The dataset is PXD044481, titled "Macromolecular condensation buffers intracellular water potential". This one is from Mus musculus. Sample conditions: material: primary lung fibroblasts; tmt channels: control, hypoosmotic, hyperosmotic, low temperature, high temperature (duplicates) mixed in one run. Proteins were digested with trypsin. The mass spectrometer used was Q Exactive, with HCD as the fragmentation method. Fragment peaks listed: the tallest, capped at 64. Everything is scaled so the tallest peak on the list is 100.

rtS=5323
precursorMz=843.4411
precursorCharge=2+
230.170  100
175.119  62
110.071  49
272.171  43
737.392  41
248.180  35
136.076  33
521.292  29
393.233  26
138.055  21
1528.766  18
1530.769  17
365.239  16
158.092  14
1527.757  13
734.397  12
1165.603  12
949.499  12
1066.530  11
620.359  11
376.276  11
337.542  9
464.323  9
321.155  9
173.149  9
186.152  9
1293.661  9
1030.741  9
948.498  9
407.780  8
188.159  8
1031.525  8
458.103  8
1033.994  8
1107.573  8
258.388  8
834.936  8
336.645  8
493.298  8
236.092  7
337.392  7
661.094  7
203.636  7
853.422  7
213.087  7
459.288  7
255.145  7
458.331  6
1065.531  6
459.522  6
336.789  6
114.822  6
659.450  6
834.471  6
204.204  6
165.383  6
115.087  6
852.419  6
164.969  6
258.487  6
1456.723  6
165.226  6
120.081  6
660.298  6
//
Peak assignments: {"175.119": "y1 +R", "737.392": "y7", "852.419": "y8 +D", "1066.530": "y10 +N[Deamidated]V", "1165.603": "y11 +V", "1293.661": "y12 +Q", "393.233": "b1 +[TMT6plex]-Y", "521.292": "b2 +Q", "620.359": "b3 +V", "834.471": "b5 +N[Deamidated]V", "949.499": "b6 +D", "1107.573": "b8 +GT", "158.092": "y1-NH3", "321.155": "y2-NH3", "365.239": "a1", "493.298": "a2", "834.936": "parent-NH3^2", "136.076": "imm Y", "230.170": "cleaved tag"}
Match: [TMT6plex]-YQVN[Deamidated]VDGTVAAYR
Conf.: 0.65
Other possibilities: -
Precursor neutral mass: 1684.868 Da